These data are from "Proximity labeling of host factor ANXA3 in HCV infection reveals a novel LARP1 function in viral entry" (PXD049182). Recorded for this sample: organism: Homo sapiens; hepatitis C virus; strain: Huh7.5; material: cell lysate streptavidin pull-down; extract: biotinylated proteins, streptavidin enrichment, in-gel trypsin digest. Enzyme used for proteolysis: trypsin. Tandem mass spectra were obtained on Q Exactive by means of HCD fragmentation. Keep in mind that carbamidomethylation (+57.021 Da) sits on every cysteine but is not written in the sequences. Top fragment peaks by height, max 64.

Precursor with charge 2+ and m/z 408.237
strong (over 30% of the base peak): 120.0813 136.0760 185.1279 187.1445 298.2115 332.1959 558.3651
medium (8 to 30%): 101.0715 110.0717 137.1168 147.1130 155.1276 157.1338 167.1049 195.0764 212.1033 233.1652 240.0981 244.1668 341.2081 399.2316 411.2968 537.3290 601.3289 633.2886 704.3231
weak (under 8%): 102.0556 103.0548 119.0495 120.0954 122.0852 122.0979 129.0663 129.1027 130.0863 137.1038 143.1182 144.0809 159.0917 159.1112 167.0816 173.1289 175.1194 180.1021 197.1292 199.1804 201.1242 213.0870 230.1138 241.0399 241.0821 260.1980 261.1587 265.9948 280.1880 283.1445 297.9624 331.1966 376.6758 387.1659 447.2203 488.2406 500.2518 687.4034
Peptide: GAEFLLR[Label:13C(6)15N(4)]
Assignment confidence: firm, 99%
Competing matches: none found
Modified residues: a heavy SILAC label on R7 | Calculated monoisotopic mass: 814.4577 Da | Intensity explained: 43% | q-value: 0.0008 | Source protein: Voltage-dependent calcium channel gamma-6 subunit (CACNG6, Q9BXT2) | Residues: 166-172 | Precursor neutral mass: 814.459 Da | Residues whose order the peaks leave open: G1-A2
Peak annotations: 120.08 immonium F, 185.13 y1+, 298.21 y2+, 558.37 y4+, 411.30 y3+, 399.23 parent-H2O++, 101.07 a2+, 240.10 b3-H2O+, 233.17 internal FL-CO, 102.06 immonium E, 687.40 y5+, 129.07 b2+, 261.16 internal FL, 230.11 a3+, 387.17 b4-H2O+, 500.25 b5-H2O+